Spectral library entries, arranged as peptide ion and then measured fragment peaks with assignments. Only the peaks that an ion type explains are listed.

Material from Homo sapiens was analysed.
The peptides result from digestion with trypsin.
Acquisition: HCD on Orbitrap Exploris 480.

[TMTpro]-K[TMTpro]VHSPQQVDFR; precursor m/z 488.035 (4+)
110.071|54 = immonium H
112.087|3 = immonium R-NH3
120.080|9 = immonium F
157.097|4 = internal SP-CO
158.092|7 = y1-NH3
175.118|19 = y1
185.092|3 = internal SP
198.123|5 = internal PQ-CO
226.118|14 = internal PQ
305.160|8 = y2-NH3
305.214|5 = whole tag
322.187|100 = y2
325.219|9 = b3 3+
354.177|5 = internal PQQ
354.229|9 = b4 3+
369.261|21 = b1 2+
386.580|6 = b5 3+
418.795|51 = b2 2+
420.186|3 = y3-NH3
429.266|5 = b6 3+
436.715|5 = y7-NH3 2+
437.214|12 = y3
445.229|6 = y7 2+
521.835|7 = b4-H2O 2+
530.840|20 = b4 2+
536.281|10 = y4
568.271|3 = internal PQQVD
643.396|4 = b6 2+
646.329|3 = y5-H2O
647.312|7 = y5-NH3
664.340|27 = y5
774.390|3 = y6-H2O
775.371|15 = y6-NH3
792.398|16 = y6
889.450|22 = y7
976.482|5 = y8
ID confidence: very strong

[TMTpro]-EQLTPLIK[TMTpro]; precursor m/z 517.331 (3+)
183.149|52 = internal PL-CO
197.128|2 = internal LT-H2O
211.144|32 = internal PL
215.138|4 = internal LT
282.705|1 = y2 2+
305.214|14 = whole tag
312.191|2 = internal LTP
387.773|7 = y4 2+
406.261|5 = a1
434.256|39 = b1
451.319|84 = y1
534.319|9 = a2
544.303|2 = b2-H2O
562.314|100 = b2
564.403|82 = y2
647.404|15 = a3
658.372|2 = b3-NH3
675.398|53 = b3
677.487|28 = y3
748.451|6 = a4
758.435|22 = b4-H2O
774.539|47 = y4
776.445|33 = b4
986.578|3 = b6
ID confidence: very strong

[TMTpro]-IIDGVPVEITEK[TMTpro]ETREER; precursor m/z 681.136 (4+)
169.133|22 = internal VP-CO
175.119|53 = y1
197.128|14 = internal VP
229.118|7 = internal ID
304.161|31 = y2
305.214|31 = whole tag
326.170|14 = internal PVE
345.679|9 = y5 2+
390.303|14 = a1
418.298|59 = b1
531.382|34 = b2
532.294|8 = y10 3+
626.350|6 = y7 2+
640.682|82 = y13 3+
646.408|22 = b3
675.437|7 = a4
692.712|13 = y15 3+
703.430|98 = b4
732.885|6 = y9-NH3 2+
741.394|9 = y9 2+
797.938|11 = y10 2+
802.497|58 = b5
853.947|11 = y11-NH3 2+
862.459|28 = y11 2+
903.480|8 = y12-NH3 2+
911.993|19 = y12 2+
951.513|7 = y13-H2O 2+
952.007|24 = y13-NH3 2+
960.519|100 = y13 2+
1038.565|26 = y15 2+
1096.078|24 = y16 2+
1152.620|23 = y17 2+
ID confidence: very strong

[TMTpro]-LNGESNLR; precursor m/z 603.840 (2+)
112.087|13 = immonium R-NH3
158.092|20 = y1-NH3
175.119|100 = y1
271.176|12 = y2-NH3
288.202|14 = y2
301.114|7 = internal NGE
305.214|33 = whole tag
315.166|6 = internal SNL
385.218|12 = y3-NH3
388.146|6 = internal NGES
390.303|17 = a1
402.245|9 = y3
418.298|37 = b1
472.251|8 = y4-NH3
489.277|54 = y4
532.340|16 = b2
589.362|15 = b3
594.835|13 = prec-H2O 2+
595.327|17 = prec-NH3 2+
675.340|22 = y6
690.411|8 = a4
718.405|39 = b4
772.358|21 = y7-NH3
787.424|6 = b5-H2O
789.383|44 = y7
805.434|20 = b5
891.485|8 = a6
901.469|7 = b6-H2O
919.479|52 = b6
ID confidence: very strong